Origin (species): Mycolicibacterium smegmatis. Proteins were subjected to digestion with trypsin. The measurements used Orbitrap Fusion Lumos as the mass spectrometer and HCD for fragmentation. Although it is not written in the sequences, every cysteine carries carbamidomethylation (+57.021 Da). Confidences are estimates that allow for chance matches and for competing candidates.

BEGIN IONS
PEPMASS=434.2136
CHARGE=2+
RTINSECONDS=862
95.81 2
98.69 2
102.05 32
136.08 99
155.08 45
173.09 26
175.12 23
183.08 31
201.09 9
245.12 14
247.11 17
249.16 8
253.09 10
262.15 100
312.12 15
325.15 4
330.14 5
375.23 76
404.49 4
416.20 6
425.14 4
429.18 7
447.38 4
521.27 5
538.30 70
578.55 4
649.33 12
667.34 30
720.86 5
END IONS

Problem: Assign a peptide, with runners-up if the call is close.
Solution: EAEYISR [0.98]

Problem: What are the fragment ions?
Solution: 102.05 a_1, 136.08 immonium Y, 173.09 a_2, 175.12 y_1, 183.08 b_2-H2O, 201.09 b_2, 245.12 y_2-NH3, 262.15 y_2, 312.12 b_3-H2O, 375.23 y_3, 521.27 y_4-NH3, 538.30 y_4, 649.33 y_5-H2O, 667.34 y_5

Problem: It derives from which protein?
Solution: UPF0182 protein MSMEG_1959/MSMEI_1915 (MSMEG_1959, A0QTT7), residues 321 to 327.